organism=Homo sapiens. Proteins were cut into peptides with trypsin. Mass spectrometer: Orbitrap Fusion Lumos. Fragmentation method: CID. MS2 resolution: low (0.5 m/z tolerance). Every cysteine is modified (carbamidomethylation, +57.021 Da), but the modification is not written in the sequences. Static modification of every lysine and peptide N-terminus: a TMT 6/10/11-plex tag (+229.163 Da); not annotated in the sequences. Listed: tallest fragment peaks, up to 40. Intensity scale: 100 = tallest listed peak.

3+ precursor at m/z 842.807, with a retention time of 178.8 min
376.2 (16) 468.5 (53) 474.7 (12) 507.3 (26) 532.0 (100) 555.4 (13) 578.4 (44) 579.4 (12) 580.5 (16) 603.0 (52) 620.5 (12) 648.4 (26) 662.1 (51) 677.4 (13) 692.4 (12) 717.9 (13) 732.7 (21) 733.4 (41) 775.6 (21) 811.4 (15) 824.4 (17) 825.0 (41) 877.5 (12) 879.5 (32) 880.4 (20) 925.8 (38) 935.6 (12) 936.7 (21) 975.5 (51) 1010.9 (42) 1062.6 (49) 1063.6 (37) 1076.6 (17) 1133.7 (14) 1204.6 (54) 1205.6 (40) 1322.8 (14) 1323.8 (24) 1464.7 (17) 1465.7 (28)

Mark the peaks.
532.0: b8(2+)
1204.6: y9
603.0: y9(2+)
975.5: b16(2+)
662.1: b10(2+)
1062.6: b8
578.4: y3
1010.9: b17(2+)
1205.6: y9 isotope
925.8: b15(2+)
1063.6: b8 isotope
879.5: y6
507.3: y2
880.4: y6 isotope
824.4: b13(2+)
1464.7: y11
376.2: y1
580.5: b9(2+)
1322.8: b10
677.4: y4
555.4: b3
692.4: b4
579.4: y3 isotope
474.7: b7(2+)

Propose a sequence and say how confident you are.
VLLHLAADPYPEVSDVAMK, probability 0.99

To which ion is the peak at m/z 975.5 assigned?
The annotation at m/z 975.5 is b16(2+), which stands for the first 16 residues (VLLHLAADPYPEVSDV), charge 2+.

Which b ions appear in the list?
b3, b4, b7, b8, b9, b10, b13, b15, b16 and b17.